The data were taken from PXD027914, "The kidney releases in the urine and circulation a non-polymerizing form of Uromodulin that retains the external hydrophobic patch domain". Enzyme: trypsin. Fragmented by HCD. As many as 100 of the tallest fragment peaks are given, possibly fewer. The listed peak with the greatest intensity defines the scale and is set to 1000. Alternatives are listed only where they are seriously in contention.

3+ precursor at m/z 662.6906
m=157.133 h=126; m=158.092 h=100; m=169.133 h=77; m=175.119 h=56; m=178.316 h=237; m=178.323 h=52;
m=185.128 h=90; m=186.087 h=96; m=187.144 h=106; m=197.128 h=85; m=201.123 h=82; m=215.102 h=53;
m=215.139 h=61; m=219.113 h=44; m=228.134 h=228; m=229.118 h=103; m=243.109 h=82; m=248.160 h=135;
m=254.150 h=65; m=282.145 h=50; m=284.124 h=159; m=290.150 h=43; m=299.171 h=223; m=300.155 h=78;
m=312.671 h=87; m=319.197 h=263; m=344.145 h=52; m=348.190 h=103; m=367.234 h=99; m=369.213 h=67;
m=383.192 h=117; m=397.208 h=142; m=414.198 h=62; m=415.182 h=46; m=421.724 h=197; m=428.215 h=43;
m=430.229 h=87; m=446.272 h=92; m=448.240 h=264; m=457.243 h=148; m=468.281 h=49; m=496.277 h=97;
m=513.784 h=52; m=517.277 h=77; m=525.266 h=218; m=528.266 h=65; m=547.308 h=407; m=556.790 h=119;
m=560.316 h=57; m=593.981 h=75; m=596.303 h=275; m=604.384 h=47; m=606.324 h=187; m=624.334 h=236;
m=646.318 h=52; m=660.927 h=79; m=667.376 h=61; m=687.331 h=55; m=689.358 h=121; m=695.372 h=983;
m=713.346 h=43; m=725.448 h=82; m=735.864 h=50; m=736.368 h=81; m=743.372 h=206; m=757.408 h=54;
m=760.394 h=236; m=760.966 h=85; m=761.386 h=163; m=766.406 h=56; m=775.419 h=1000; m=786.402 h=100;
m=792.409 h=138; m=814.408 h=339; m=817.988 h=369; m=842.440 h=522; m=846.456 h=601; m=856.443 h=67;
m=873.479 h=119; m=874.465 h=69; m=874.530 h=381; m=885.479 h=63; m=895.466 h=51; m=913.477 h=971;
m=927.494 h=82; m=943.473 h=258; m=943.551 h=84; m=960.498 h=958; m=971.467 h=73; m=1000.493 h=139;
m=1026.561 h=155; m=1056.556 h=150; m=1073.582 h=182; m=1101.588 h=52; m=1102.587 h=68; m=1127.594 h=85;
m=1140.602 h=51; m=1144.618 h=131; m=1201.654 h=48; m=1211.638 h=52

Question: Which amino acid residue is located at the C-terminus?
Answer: That is lysine (K).

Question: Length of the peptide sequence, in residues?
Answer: Peptide length = 19 residues.

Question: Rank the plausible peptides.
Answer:
1) VPADIQAFALNALDVEATK	good

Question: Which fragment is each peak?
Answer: 157.133 -> int. AL-28; 158.092 -> int. NA-28; 169.133 -> a2; 185.128 -> int. AL; 186.087 -> int. NA; 197.128 -> b2; 201.123 -> int. DI-28; 215.102 -> int. DV; 219.113 -> int. AF; 228.134 -> int. LN; 229.118 -> int. DI; 248.160 -> y2; 284.124 -> int. PAD; 290.150 -> int. AFA; 299.171 -> int. ALN; 300.155 -> int. ADI; 319.197 -> y3; 344.145 -> int. DVE; 383.192 -> b4; 397.208 -> int. PADI; 414.198 -> int. NALD; 415.182 -> int. DVEA; 428.215 -> int. ADIQ; 430.229 -> y4-18; 448.240 -> y4; 468.281 -> a5; 496.277 -> b5; 525.266 -> int. PADIQ; 547.308 -> y5; 596.303 -> int. PADIQA; 606.324 -> b6-18; 624.334 -> b6; 667.376 -> a7; 695.372 -> b7; 757.408 -> y7-18; 775.419 -> y7; 842.440 -> b8; 846.456 -> y8; 885.479 -> a9; 895.466 -> y17^2; 913.477 -> b9; 943.473 -> y9-17; 960.498 -> y9; 1026.561 -> b10; 1056.556 -> y10-17; 1073.582 -> y10; 1127.594 -> y11-17; 1140.602 -> b11; 1144.618 -> y11; 1211.638 -> b12

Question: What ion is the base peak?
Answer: mz=775.419; ion=y7; description=the last 7 residues (LDVEATK), charge 1+

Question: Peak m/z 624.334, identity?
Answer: That peak, m/z 624.334, is b6: the first 6 residues (VPADIQ), charge 1+.

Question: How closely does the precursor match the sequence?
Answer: Computed m/z 662.6896, giving +1.5 ppm error.